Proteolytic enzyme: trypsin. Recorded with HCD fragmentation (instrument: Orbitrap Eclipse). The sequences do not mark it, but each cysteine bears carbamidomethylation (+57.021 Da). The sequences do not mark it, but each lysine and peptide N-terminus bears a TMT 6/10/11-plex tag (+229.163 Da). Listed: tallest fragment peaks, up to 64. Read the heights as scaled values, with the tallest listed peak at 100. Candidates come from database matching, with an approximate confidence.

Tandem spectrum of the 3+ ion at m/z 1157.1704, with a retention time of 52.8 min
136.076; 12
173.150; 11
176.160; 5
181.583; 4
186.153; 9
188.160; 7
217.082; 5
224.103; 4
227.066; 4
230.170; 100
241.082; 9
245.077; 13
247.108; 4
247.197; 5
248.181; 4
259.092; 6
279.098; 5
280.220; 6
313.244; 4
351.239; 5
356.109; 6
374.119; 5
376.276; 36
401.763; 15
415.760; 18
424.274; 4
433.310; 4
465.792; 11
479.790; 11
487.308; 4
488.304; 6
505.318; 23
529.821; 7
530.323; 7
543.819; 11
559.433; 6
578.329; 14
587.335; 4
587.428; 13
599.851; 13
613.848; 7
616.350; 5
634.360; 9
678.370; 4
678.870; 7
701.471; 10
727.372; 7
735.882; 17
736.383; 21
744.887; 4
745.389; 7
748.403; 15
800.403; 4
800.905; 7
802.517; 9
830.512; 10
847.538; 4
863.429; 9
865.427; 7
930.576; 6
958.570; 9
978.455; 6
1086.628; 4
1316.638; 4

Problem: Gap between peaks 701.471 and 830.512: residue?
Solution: For a gap of 129.041, the match is glutamate (E), with residue mass 129.043.

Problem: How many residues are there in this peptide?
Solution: The peptide is 22 residues long.

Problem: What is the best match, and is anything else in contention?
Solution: KNEQQS(ph)AEDEEEYDEEDDNEEK
Certainty: confident

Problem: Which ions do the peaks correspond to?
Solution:
- y1, 376.276
- y2, 505.318
- y3, 634.360
- y4, 748.403
- y5, 863.429
- y6, 978.455
- b1, 587.428
- b2, 701.471
- b2^2, 351.239
- b3, 830.512
- b3^2, 415.760
- b4, 958.570
- b4^2, 479.790
- b5, 1086.628
- b5^2, 543.819
- y2-H2O, 487.308
- y3-H2O, 616.350
- b6-H3PO4^2, 578.329
- b7-H3PO4^2, 613.848
- b8-H3PO4^2, 678.370
- b9-H3PO4^2, 735.882
- b10-H3PO4^2, 800.403
- a1, 559.433
- a3, 802.517
- a4, 930.576
- internal ED-CO, 217.082
- internal ED-H2O, 227.066
- internal EE-H2O, 241.082
- internal ED, 245.077
- internal EE, 259.092
- internal YD, 279.098
- internal EDE-H2O, 356.109
- internal EDE, 374.119
- imm Y, 136.076
- intact tag, 230.170
- b8-H3PO4^2 isotope, 678.870
- b9-H3PO4^2 isotope, 736.383
- b10-H3PO4^2 isotope, 800.905

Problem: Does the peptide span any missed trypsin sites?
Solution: 1 altogether: after K1.